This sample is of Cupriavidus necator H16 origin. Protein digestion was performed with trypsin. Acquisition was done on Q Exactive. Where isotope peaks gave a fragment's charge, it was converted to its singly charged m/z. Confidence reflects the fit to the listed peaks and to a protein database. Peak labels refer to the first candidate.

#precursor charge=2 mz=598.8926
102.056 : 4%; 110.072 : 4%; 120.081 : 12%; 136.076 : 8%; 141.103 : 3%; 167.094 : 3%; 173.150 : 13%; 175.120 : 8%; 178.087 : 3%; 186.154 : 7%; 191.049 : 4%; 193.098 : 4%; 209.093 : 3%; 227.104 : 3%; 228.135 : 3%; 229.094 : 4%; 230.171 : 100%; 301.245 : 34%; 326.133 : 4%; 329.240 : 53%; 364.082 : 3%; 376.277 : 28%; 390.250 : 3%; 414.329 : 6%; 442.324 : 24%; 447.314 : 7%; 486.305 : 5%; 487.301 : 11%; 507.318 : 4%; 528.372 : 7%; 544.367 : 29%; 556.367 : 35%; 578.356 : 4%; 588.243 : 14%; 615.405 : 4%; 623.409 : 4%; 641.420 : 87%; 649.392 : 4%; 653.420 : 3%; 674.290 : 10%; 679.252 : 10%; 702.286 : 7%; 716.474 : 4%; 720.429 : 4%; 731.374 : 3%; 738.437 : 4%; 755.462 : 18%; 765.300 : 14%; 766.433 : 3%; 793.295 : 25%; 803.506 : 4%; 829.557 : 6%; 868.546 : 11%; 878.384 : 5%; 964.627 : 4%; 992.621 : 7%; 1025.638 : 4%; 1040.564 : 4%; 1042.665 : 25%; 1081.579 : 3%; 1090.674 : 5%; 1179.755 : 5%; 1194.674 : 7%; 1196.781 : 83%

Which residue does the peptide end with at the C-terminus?
The residue is lysine (K).

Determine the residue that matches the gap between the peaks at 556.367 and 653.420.
Observed 97.053, residue mass 97.053, matched to proline (P).

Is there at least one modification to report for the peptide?
Modified: yes (a TMT 6/10/11-plex tag on the N-terminus and a TMT 6/10/11-plex tag on K7).

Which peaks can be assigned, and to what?
228.135 internal IN | 230.171 whole tag | 301.245 a1 | 329.240 b1 | 376.277 y1 | 414.329 a2 | 442.324 b2 | 447.314 y2 | 528.372 a3 | 544.367 y3 | 556.367 b3 | 623.409 y4-H2O | 641.420 y4 | 653.420 b4 | 738.437 y5-NH3 | 755.462 y5 | 803.506 b6-H2O | 868.546 y6 | 1196.781 precursor

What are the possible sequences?
- (+229.16)-VINPPAK(+229.16), confident

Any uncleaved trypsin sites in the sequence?
No missed sites.